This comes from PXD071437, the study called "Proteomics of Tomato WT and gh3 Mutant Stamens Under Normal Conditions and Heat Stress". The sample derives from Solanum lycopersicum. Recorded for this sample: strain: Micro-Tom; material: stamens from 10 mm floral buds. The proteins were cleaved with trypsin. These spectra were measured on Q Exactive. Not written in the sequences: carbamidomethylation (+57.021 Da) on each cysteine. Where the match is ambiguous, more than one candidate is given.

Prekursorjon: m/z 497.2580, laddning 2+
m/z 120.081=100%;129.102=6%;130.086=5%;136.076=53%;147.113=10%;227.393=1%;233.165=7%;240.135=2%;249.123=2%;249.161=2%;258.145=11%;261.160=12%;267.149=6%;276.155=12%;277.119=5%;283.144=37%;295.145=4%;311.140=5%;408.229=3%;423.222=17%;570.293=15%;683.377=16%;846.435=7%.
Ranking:
- FYLFFEK - 0.99
Mods: none
Calculated monoisotopic mass: 992.5008 Da
Mass error: +0.7 ppm
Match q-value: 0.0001
Measured neutral mass: 992.501 Da
Order not fixed by the main ion series: none
Ions assigned: immonium F = 120.081 | y1-H2O = 129.102 | y1-NH3 = 130.086 | immonium Y = 136.076 | y1 = 147.113 | internal LF-CO = 233.165 | internal FE-CO = 249.123 | y2-H2O = 258.145 | internal LF = 261.160 | internal FF-CO = 267.149 | y2 = 276.155 | internal FE = 277.119 | a2 = 283.144 | internal FF = 295.145 | b2 = 311.140 | internal LFF = 408.229 | y3 = 423.222 | y4 = 570.293 | y5 = 683.377 | y6 = 846.435